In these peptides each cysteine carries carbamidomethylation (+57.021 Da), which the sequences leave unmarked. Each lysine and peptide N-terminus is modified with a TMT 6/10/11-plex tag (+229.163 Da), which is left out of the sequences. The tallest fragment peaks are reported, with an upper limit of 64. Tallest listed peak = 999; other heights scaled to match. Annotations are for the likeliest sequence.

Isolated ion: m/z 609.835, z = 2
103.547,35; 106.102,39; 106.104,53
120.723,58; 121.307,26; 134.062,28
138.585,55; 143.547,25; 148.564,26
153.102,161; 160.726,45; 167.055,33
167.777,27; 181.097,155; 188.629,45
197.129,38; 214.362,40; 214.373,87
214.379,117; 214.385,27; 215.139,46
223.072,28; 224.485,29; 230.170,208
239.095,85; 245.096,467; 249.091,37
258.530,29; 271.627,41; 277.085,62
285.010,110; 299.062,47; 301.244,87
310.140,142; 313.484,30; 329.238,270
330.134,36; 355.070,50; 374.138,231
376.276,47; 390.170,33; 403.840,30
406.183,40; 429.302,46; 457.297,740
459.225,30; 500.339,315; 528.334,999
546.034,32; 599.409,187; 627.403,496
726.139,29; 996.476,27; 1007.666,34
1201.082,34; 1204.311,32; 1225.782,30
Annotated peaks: 329.238 b1 +V | 457.297 b2 +Q | 528.334 b3 +A | 627.403 b4 +V | 301.244 a1 | 429.302 a2 | 500.339 a3 | 599.409 a4 | 197.129 int VP | 245.096 int PM[Oxidation] | 249.091 int M[Oxidation]E-CO | 277.085 int M[Oxidation]E | 374.138 int PM[Oxidation]E | 390.170 int M[Oxidation]EI | 230.170 tag ion
Candidate peptides:
1. VQAVPM[Oxidation]EIS, medium
Neutral mass: 1217.655 Da

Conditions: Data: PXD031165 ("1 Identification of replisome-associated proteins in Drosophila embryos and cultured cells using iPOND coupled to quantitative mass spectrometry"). The sample under study is from Drosophila melanogaster. Sample details: material: whole embryos; time: 3-5 h after egg laying (post-MZT); extract: iPOND streptavidin pull-down of EdU-labelled nascent chromatin; multiplexed conditions: EdU pulse and thymidine chase replicates. Protease for the digest: trypsin. Which fragmentation method? HCD.